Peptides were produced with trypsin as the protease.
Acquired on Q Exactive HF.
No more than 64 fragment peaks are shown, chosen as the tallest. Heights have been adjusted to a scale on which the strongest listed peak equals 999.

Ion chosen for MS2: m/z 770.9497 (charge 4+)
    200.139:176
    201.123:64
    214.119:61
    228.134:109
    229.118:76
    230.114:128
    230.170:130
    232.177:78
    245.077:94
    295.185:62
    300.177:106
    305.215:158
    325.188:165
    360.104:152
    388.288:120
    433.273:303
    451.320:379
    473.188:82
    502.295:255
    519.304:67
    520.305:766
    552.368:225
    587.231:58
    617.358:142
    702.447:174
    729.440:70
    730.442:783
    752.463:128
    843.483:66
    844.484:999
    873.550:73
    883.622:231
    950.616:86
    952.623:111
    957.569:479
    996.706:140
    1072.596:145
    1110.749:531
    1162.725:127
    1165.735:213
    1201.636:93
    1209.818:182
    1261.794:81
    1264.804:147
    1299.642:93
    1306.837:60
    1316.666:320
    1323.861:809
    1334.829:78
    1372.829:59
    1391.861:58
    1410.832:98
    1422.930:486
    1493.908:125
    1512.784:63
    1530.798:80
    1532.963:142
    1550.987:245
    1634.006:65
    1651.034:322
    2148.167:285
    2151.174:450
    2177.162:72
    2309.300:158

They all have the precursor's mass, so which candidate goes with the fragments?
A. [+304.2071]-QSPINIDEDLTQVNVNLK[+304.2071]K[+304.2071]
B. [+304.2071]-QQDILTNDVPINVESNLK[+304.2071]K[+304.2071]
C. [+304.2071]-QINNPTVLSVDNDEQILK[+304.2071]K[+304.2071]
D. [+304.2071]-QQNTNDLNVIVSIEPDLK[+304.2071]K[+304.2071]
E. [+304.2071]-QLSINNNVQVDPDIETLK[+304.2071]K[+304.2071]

Option: A; peptide: [+304.2071]-QSPINIDEDLTQVNVNLK[+304.2071]K[+304.2071].

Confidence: 99%
Annotation:
- 200.139: internal-IN-CO
- 201.123: internal-ID-CO
- 214.119: internal-VN
- 228.134: internal-IN
- 229.118: internal-ID
- 230.114: internal-TQ
- 245.077: internal-DE
- 305.215: cleaved tag
- 325.188: internal-PIN
- 360.104: internal-DED
- 433.273: b1
- 451.320: y1
- 473.188: internal-IDED
- 502.295: b2-H2O
- 520.305: b2
- 617.358: b3
- 702.447: a4
- 730.442: b4
- 844.484: b5
- 883.622: y2
- 957.569: b6
- 996.706: y3
- 1072.596: b7
- 1110.749: y4
- 1201.636: b8
- 1209.818: y5
- 1299.642: b9-NH3
- 1306.837: y6-NH3
- 1316.666: b9
- 1323.861: y6
- 1422.930: y7
- 1512.784: b11-H2O
- 1530.798: b11
- 1550.987: y8